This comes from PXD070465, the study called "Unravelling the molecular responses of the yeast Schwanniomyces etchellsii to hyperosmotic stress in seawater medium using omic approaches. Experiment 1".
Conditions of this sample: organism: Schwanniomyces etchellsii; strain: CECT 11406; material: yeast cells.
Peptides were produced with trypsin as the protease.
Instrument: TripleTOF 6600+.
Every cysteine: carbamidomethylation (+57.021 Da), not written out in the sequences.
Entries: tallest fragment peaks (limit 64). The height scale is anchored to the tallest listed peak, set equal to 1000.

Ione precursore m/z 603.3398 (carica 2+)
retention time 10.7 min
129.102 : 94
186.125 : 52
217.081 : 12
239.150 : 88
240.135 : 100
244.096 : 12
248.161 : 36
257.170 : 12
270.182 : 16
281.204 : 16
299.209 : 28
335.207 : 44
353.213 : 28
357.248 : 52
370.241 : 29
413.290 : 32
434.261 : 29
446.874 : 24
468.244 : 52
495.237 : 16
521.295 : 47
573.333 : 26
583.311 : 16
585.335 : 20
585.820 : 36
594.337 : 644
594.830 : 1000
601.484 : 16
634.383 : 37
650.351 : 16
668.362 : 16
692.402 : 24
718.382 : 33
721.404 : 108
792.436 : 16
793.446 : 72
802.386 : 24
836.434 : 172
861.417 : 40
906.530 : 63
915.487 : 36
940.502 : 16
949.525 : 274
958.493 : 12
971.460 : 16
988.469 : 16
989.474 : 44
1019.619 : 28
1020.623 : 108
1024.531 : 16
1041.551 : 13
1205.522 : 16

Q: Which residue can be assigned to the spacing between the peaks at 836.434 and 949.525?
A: The residue matching the gap of 113.091 is leucine or isoleucine (L/I), residue mass 113.084.

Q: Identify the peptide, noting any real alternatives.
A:
1. QKLDSLSSVTK (prob. 99%)

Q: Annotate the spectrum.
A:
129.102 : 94 [y1-H2O]
186.125 : 52 [unknown]
217.081 : 12 [unknown]
239.150 : 88 [b2-H2O]
240.135 : 100 [b2-NH3]
244.096 : 12 [unknown]
248.161 : 36 [y2]
257.170 : 12 [unknown]
270.182 : 16 [unknown]
281.204 : 16 [unknown]
299.209 : 28 [unknown]
335.207 : 44 [unknown]
353.213 : 28 [b3-NH3]
357.248 : 52 [unknown]
370.241 : 29 [b3]
413.290 : 32 [unknown]
434.261 : 29 [y4]
446.874 : 24 [unknown]
468.244 : 52 [b4-NH3]
495.237 : 16 [unknown]
521.295 : 47 [y5]
573.333 : 26 [unknown]
583.311 : 16 [unknown]
585.335 : 20 [unknown]
585.820 : 36 [unknown]
594.337 : 644 [precursor-H2O++]
594.830 : 1000 [precursor-NH3++]
601.484 : 16 [unknown]
634.383 : 37 [y6]
650.351 : 16 [unknown]
668.362 : 16 [b6-NH3]
692.402 : 24 [unknown]
718.382 : 33 [unknown]
721.404 : 108 [y7]
792.436 : 16 [unknown]
793.446 : 72 [unknown]
802.386 : 24 [unknown]
836.434 : 172 [y8]
861.417 : 40 [unknown]
906.530 : 63 [unknown]
915.487 : 36 [unknown]
940.502 : 16 [b9-H2O]
949.525 : 274 [y9]
958.493 : 12 [unknown]
971.460 : 16 [unknown]
988.469 : 16 [unknown]
989.474 : 44 [unknown]
1019.619 : 28 [unknown]
1020.623 : 108 [unknown]
1024.531 : 16 [unknown]
1041.551 : 13 [b10-H2O]
1205.522 : 16 [unknown]

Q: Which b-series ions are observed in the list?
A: b3.